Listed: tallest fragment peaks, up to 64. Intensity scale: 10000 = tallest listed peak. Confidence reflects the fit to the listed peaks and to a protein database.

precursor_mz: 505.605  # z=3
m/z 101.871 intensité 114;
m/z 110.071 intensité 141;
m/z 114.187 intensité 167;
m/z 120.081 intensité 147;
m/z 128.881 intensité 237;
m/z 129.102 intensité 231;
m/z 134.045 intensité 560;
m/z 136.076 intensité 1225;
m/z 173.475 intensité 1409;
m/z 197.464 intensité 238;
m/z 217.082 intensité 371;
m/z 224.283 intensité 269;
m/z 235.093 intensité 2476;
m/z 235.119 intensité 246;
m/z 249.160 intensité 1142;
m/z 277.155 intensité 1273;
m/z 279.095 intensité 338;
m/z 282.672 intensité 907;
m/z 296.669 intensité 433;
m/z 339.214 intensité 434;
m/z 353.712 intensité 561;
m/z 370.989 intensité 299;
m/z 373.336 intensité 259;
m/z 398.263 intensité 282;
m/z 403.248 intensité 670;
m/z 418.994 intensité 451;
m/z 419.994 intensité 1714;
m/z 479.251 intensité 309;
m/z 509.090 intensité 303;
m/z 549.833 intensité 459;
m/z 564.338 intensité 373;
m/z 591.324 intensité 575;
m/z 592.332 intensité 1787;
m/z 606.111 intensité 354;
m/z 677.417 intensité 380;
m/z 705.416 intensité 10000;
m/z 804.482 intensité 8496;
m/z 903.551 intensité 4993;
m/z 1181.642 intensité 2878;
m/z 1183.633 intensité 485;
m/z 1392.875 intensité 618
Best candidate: RGAHGIIVVYDVTD [99%]
Modifications: none; Monoisotopic mass: 1513.7889 Da; Share of listed intensity explained: 73%; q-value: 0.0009; Residues whose order the peaks leave open: R1-G5, Y10-D11
Fragment assignments: 134.05 y1+ +D, 235.09 y2+ +T, 479.25 b5+, 592.33 b6+ +I, 296.67 b6++, 705.42 b7+ +I, 804.48 b8+ +V, 903.55 b9+ +V, 1181.64 b11+ +YD, 591.32 b11++, 217.08 y2-H2O+, 564.34 a6+, 677.42 a7+, 279.10 internal-YD, 110.07 imm(H), 136.08 imm(Y)

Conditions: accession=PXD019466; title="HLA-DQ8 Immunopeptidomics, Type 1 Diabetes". The sample originates from Homo sapiens. Peptides presented by HLA-DQ8 were immunopurified from one EBV-transformed B lymphoblastoid cell line to identify linear, spliced and modified peptides. The design is a single sample split into HPLC fractions, with no comparison between conditions. The sample: material: B lymphoblastoid cells (EBV-transformed), HLA-DQ8 immunopurified peptides; extract: anti-HLA-DQ immunoaffinity, acid elution. There was no protease digestion in this experiment. Measured on Orbitrap Fusion.